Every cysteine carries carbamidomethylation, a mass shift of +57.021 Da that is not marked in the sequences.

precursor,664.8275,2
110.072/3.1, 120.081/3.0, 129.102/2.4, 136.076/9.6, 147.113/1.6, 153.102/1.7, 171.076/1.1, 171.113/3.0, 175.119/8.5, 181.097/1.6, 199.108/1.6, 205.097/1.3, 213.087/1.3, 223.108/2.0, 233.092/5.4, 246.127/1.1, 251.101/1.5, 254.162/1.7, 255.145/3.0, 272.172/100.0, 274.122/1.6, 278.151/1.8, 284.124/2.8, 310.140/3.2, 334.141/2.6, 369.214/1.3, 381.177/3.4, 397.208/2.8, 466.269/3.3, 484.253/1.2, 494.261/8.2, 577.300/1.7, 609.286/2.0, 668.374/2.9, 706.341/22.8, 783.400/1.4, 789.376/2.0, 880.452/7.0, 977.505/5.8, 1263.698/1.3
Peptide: YSTPPDALPDPR (99%)
Modifications: none | Molecular formula: C59H89N15O20 | Calculated mass: 1327.6408 Da | Intensity explained: 78% | Bond coverage: 8 of 11 | Order taken from the database: Y1-S2, A7-L8, P9-D10
Interpreted peaks: y1 175.119, y2 272.172, y4 484.253, y6 668.374, y7 783.400, y8 880.452, y9 977.505, b2 251.101, y2-H2O 254.162, y2-NH3 255.145, b2-H2O 233.092, b3-H2O 334.141, a2 223.108, internal TP-CO 171.113, internal TP-H2O 181.097, internal TP 199.108, internal PD 213.087, internal PDA 284.124, internal PPD 310.140, internal PPDA 381.177, internal PDAL 397.208, internal PPDAL 494.261, internal PDALPD 609.286, imm. Y 136.076

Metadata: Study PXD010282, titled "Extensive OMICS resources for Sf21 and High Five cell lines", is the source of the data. Organisms in this study: Spodoptera frugiperda and Trichoplusia ni. Proteins were subjected to digestion with trypsin. Charge deconvolution was applied to those fragments whose charge was readable.